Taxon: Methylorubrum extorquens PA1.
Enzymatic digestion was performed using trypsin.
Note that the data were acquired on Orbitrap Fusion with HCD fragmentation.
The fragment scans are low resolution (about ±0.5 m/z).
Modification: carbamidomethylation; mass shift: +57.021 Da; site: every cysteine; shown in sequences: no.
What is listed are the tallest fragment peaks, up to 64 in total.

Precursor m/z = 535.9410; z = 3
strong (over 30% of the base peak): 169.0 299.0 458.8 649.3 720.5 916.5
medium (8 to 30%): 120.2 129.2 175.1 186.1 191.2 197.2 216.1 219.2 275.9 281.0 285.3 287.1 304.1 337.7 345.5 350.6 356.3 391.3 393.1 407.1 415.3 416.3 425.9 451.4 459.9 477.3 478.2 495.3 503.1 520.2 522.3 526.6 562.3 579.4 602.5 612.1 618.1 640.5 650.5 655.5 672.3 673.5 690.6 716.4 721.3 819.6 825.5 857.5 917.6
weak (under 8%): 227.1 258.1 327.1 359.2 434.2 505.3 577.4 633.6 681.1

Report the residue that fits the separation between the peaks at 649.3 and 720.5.
The spacing comes out at 71.2. That corresponds to alanine (A), residue mass 71.0.

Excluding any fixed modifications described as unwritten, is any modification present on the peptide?
No modification to report.

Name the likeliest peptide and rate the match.
FATNAGQPVAELMTR - near certain, 99%

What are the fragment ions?
* 175.1 = y1
* 191.2 = a2
* 219.2 = b2
* 258.1 = y2-H2O
* 407.1 = y3
* 434.2 = b4
* 458.8 = y8 2+
* 505.3 = b5
* 520.2 = y4
* 562.3 = b6
* 649.3 = y5
* 650.5 = y5 isotope
* 716.4 = b14 2+
* 720.5 = y6
* 721.3 = y6 isotope
* 819.6 = y7
* 916.5 = y8
* 917.6 = y8 isotope

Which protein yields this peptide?
Inosine-5'-monophosphate dehydrogenase (guaB, A0A1S1P243), residues 150 to 164.

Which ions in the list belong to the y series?
y1, y3, y4, y5, y6, y7 and y8.

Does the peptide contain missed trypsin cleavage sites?
No missed sites.